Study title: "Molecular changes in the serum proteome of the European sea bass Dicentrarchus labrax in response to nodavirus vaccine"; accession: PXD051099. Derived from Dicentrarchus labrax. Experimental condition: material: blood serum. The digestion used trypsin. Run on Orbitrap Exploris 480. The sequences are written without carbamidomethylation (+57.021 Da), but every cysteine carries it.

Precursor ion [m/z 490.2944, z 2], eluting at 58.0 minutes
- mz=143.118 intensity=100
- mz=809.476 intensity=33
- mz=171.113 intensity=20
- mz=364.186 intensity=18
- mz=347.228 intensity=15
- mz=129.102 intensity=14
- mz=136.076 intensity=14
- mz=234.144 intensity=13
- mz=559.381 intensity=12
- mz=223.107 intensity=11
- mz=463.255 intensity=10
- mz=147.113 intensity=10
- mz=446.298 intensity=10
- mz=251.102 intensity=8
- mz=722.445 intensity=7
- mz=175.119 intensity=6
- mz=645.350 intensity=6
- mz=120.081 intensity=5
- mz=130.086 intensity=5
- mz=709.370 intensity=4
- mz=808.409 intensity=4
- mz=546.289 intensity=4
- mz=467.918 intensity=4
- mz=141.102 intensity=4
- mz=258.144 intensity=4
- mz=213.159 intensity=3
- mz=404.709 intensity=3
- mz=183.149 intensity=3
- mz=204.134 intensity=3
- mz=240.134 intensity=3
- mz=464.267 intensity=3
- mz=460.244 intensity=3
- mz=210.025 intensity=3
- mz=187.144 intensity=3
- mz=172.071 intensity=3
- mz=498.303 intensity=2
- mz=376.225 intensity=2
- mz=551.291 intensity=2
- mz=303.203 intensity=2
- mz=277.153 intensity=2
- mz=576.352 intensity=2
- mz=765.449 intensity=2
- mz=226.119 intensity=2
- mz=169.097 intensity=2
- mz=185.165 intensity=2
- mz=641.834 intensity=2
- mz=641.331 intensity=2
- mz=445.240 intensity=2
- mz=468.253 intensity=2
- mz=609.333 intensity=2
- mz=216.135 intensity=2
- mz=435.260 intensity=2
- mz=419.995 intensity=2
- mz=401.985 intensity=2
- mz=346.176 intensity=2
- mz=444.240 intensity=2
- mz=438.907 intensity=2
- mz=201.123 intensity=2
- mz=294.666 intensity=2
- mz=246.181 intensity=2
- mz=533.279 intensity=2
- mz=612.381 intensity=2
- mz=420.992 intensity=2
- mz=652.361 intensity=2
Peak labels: 147.113 is y_1 +K; 234.144 is y_2 +S; 347.228 is y_3 +L; 446.298 is y_4 +V; 559.381 is y_5 +L; 722.445 is y_6 +Y; 809.476 is y_7 +S; 171.113 is b_2 +GI; 258.144 is b_3 +S; 129.102 is y_1-H2O; 130.086 is y_1-NH3; 216.135 is y_2-H2O; 240.134 is b_3-H2O; 143.118 is a_2; 185.165 is int(LV-CO); 201.123 is int(IS); 213.159 is int(LV); 223.107 is int(SY-CO); 251.102 is int(SY); 277.153 is int(YL); 346.176 is int(ISY-H2O); 364.186 is int(ISY); 376.225 is int(YLV); 463.255 is int(SYLV); 136.076 is Y immonium
Peptide matches:
1) GISYLVLSK - confident
Monoisotopic mass: 978.5750 Da; Precursor error: -0.8 ppm; Bonds covered: 7 of 8; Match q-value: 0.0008; Observed mass: 978.574 Da